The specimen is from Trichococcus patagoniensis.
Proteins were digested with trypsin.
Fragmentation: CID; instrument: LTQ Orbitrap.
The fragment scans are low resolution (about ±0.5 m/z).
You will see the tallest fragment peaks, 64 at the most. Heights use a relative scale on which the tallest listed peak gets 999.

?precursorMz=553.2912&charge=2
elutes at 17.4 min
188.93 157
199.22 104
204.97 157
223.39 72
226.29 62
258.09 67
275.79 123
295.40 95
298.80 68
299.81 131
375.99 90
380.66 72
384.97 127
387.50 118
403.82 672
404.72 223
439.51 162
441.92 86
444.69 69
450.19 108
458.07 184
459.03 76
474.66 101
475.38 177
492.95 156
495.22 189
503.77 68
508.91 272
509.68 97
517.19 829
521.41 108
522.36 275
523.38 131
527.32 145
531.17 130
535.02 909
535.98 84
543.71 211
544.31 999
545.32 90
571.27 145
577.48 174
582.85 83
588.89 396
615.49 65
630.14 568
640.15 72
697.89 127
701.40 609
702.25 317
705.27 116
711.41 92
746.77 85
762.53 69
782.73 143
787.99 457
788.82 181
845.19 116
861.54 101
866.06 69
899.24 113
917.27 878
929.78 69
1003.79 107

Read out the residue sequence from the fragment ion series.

For precursor m/z 553.2912 and charge 2+: neutral mass 1104.568 Da.

Here is the y series, read from the C-terminus and starting from water plus a proton (19.018):
y2 275.79: +256.77 = a gap that fits A + W, or C(+57.02) + P, or E + K/Q, or R + T (order open)
y3 403.82: +128.03 = K/Q
y4 517.19: +113.37 = L/I
y5 630.14: +112.95 = L/I
y6 701.40: +71.26 = A
y7 787.99: +86.59 = S
y8 917.27: +129.28 = E
The gap from the last y ion to the whole peptide (MH+) is 188.31, which corresponds to a gap that fits G + M, or S + T (order open)

With a proton (1.007) as the starting point, the b ladder from the N-terminus reads:
b2 188.93: +187.92 = a gap that fits G + M, or S + T (order open)
b ion 588.89: +399.96 = a gap, left open

Partial sequence: [187.92]ESALL(K/Q)[256.77]. Mass does not tell L from I, so L stands for either.

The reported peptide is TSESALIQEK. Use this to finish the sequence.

187.92 = TS (calculated 188.080)
256.77 = EK (calculated 257.138)
Peptide mass: 1104.566 Da (calculated).

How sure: 99%
Annotated peaks: 188.93 (b2), 258.09 (y2-H2O), 275.79 (y2), 299.81 (b3-H2O), 403.82 (y3), 404.72 (y3 iso1), 458.07 (b5-H2O), 517.19 (y4), 544.31 (p-H2O²⁺), 588.89 (b6), 630.14 (y5), 701.40 (y6), 787.99 (y7), 788.82 (y7 iso1), 899.24 (y8-H2O), 917.27 (y8)